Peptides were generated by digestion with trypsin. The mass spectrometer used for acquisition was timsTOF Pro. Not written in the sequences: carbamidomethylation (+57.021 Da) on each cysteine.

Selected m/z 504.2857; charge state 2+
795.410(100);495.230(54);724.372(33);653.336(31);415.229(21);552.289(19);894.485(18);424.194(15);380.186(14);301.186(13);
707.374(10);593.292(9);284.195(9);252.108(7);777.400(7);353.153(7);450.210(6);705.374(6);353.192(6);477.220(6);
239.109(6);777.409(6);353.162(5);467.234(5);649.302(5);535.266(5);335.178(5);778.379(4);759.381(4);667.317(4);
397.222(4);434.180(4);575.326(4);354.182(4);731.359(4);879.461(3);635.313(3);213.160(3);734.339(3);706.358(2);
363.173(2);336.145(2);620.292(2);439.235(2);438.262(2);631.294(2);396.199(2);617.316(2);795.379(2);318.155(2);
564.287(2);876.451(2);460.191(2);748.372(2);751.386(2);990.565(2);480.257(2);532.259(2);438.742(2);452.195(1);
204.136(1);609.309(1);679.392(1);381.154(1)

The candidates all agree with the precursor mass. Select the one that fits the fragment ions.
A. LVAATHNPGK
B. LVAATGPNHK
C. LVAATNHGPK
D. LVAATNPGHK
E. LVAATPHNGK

A
Count of matched b and y ions: 11 for A, 7 for B, 9 for C, 7 for D and 8 for E.

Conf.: 99%
Fragment ions: [(204.14, "y2"), (213.16, "b2"), (252.11, "int. HN"), (284.20, "b3"), (301.19, "y3"), (353.15, "int. THN"), (354.18, "y7-NH3 2+"), (397.22, "y4-H2O"), (415.23, "y4"), (424.19, "int. ATHN"), (438.74, "y9-H2O 2+"), (439.24, "y9-NH3 2+"), (450.21, "int. THNP"), (535.27, "y5-NH3"), (552.29, "y5"), (575.33, "b6-H2O"), (653.34, "y6"), (679.39, "a7"), (706.36, "y7-H2O"), (707.37, "b7"), (724.37, "y7"), (777.40, "y8-H2O"), (778.38, "y8-NH3"), (795.41, "y8"), (876.45, "y9-H2O"), (894.49, "y9")]